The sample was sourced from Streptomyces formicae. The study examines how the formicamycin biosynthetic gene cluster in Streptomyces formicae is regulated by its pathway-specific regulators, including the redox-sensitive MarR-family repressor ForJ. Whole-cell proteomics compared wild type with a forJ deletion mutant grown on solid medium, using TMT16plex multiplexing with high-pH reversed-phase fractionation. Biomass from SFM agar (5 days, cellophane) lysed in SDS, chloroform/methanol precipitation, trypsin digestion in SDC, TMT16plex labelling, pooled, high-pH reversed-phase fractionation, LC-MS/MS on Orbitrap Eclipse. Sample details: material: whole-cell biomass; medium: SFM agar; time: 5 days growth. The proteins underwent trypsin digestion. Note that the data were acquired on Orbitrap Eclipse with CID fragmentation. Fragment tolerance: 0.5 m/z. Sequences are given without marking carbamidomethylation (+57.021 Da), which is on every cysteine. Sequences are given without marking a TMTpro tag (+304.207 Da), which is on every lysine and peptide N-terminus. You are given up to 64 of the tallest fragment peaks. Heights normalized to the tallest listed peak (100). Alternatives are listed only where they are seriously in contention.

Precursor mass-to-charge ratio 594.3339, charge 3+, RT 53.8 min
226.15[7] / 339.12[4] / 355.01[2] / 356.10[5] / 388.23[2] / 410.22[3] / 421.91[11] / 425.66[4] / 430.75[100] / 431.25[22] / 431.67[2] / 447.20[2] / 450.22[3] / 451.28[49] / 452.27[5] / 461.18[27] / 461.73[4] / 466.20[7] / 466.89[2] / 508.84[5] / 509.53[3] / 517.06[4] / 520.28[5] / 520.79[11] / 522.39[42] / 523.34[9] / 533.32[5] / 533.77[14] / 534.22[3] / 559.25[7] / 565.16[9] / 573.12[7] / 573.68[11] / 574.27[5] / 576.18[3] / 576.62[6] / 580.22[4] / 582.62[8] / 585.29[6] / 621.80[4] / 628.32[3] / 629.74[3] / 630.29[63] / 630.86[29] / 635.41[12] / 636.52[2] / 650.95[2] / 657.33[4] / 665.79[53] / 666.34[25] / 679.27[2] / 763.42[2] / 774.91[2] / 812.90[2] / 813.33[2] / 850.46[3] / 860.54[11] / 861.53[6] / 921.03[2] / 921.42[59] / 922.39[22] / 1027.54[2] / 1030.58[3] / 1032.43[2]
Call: AACENAPQLAK
Conf.: 99%
Mods: only the fixed ones
Precursor mass error: +0.0 ppm
Backbone bonds with an ion: 6 of 10
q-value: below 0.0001
From protein: ATP-dependent 6-phosphofructokinase (pfkA, A0A291QFJ3)
Taxon: Streptomyces formicae
Measured neutral mass: 1779.980 Da
Order taken from the database: A1-A2, C3-N5, P7-Q8
Labelled peaks: 451.28 y1 +K, 226.15 y1^2, 522.39 y2 +A, 635.41 y3 +L, 860.54 y5 +PQ, 430.75 y5^2, 466.20 y6^2 +A, 447.20 b2 +AA, 850.46 b5 +CEN, 425.66 b5^2, 921.42 b6 +A, 461.18 b6^2, 573.68 b8^2 +PQ, 630.29 b9^2 +L, 665.79 b10^2 +A, 636.52 y3 iso1, 861.53 y5 iso1, 922.39 b6 iso1